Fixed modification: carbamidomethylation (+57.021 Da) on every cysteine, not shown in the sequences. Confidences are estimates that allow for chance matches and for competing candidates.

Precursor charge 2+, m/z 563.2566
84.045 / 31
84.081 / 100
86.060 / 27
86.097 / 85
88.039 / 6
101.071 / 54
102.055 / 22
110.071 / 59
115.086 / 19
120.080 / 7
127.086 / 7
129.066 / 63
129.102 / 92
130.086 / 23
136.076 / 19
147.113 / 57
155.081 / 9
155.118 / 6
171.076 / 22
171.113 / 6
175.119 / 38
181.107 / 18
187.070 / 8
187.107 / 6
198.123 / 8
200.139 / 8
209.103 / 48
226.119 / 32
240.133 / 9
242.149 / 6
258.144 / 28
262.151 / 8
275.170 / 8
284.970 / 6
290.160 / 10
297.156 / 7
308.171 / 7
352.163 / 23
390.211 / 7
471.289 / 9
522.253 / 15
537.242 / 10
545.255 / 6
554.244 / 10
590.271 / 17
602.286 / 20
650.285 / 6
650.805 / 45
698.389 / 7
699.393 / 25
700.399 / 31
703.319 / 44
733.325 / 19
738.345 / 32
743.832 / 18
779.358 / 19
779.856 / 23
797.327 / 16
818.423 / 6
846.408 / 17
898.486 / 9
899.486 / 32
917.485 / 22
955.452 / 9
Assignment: QSLM[Oxidation]EMQSR
Reliability: 55%
Runners-up: QSLMEM[Oxidation]QSR [40%]
These differ only in where the modification sits.
Peaks accounted for, taking the likeliest candidate:
* 175.119 = y1
* 262.151 = y2
* 390.211 = y3
* 797.327 = y6
* 733.325 = y6-CH4SO
* 846.408 = y7-CH4SO
* 101.071 = a1
* 554.244 = precursor-H2O 2+
* 84.045 = Imm-E-H2O
* 86.097 = Imm-L/I
* 102.055 = Imm-E

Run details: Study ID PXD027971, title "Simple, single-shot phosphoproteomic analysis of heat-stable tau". Organisms in this study: Macaca mulatta and Rattus norvegicus. Conditions of this sample: material: dorsolateral prefrontal cortex; time: 15.5 years of age; age group: young; extract: heat-stable fraction, total lysate (unenriched). The protein sample was treated with trypsin for digestion. Mass spectrometer used: Q Exactive.